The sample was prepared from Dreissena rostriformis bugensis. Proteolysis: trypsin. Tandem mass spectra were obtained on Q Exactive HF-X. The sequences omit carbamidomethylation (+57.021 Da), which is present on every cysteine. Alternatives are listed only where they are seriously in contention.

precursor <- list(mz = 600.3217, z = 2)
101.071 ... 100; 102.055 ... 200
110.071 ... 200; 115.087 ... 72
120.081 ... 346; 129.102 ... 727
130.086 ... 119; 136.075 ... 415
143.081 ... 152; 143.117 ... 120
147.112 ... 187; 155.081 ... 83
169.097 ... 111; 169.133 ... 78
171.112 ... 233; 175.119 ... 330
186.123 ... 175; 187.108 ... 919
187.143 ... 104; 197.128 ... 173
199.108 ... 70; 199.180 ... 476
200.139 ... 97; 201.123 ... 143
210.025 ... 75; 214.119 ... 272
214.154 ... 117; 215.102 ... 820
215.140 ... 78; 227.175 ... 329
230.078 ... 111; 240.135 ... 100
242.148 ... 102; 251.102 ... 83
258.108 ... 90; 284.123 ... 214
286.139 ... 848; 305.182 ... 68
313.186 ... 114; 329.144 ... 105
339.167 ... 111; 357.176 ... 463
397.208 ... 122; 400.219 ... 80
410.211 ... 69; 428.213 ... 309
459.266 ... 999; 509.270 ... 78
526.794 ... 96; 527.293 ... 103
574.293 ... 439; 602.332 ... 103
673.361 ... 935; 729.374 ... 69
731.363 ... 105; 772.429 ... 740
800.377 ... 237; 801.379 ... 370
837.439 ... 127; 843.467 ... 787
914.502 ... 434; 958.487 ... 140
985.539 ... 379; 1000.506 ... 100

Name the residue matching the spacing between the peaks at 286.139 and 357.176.
A residue mass of 71.037, that of alanine (A), matches the observed gap of 71.037.

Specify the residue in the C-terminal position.
Residue: arginine (R).

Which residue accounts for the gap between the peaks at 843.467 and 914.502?
The gap equals 71.035 and corresponds to alanine (A), which has a residue mass of 71.037.

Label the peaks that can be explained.
175.119: y1 +R, 459.266: y4 +GVQ, 574.293: y5 +D, 673.361: y6 +V, 772.429: y7 +V, 843.467: y8 +A, 914.502: y9 +A, 985.539: y10 +A, 215.102: b2 +DV, 286.139: b3 +A, 357.176: b4 +A, 428.213: b5 +A, 339.167: b4-18, 509.270: b6-18, 187.108: a2, 400.219: a5, 115.087: AA-28 internal, 143.081: AA internal, 143.117: VA-28 internal, 171.112: VA internal, 214.119: AAA internal, 242.148: VAA internal, 313.186: VAAA internal, 101.071: immonium Q

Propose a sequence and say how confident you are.
DVAAAVVDGVQR, probability 99%

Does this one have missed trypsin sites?
None were missed.

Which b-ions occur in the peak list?
b2, b3, b4 and b5.